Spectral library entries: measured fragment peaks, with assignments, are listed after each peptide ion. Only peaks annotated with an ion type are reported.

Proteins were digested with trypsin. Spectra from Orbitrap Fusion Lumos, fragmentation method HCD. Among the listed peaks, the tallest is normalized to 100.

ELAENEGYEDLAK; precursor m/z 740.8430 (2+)
102.055 18 a1
129.103 82 y1-H2O
130.087 22 y1-NH3
136.076 91 Y immonium
147.113 39 y1
200.140 12 y2-H2O
201.124 19 y2-NH3
215.140 100 a2
218.151 22 y2
225.124 12 b2-H2O
243.135 29 b2
286.177 32 a3
296.162 13 b3-H2O
314.172 14 b3
446.263 16 y4
1021.456 25 y9-NH3
1038.479 18 y9
1167.525 14 y10
1238.562 17 y11
Estimated confidence: 99%

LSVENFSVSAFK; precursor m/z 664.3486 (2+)
102.055 16 E immonium
120.081 77 F immonium
129.103 73 y1-H2O
130.087 20 y1-NH3
147.113 41 y1
159.113 41 internal SV-CO
173.129 64 a2
183.114 27 b2-H2O
187.108 25 internal SV
201.124 100 b2
229.119 38 internal VE
244.094 10 internal EN
277.156 10 y2-NH3
282.182 52 b3-H2O
294.183 29 y2
316.152 11 internal SVE
343.163 12 internal VEN
365.220 21 y3
452.253 63 y4
551.321 24 y5
638.353 73 y6
785.422 42 y7
899.465 76 y8
1010.499 14 y9-H2O
1011.491 15 y9-NH3
1028.508 76 y9
1127.577 27 y10
1214.608 22 y11
Estimated confidence: 99%